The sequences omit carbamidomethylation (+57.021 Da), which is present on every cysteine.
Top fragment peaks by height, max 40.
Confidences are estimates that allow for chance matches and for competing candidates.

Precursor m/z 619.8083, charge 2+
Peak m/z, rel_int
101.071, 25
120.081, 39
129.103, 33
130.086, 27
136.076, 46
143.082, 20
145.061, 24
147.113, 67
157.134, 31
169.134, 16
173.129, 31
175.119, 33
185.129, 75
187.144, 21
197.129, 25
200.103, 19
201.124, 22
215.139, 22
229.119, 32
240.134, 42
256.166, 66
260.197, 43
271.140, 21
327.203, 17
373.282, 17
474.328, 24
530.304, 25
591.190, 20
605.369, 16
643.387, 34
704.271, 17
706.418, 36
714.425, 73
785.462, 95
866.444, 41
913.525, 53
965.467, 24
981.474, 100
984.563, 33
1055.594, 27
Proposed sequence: GSIDCTMTIIK, probability 99%
Mods: only the fixed ones | Calculated monoisotopic mass: 1237.6046 Da | Explained intensity: 33% | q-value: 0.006 | Measured neutral mass: 1237.602 Da | Order not fixed by the main ion series: G1-S2
Explained peaks: [(147.11, "y1"), (260.20, "y2"), (373.28, "y3"), (474.33, "y4"), (605.37, "y5"), (706.42, "y6"), (866.44, "y7"), (981.47, "y8"), (145.06, "b2"), (129.10, "y1-H2O"), (130.09, "y1-NH3"), (240.13, "b3-H2O")]

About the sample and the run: Protein cleavage by trypsin. What were the spectra measured on? Q Exactive HF.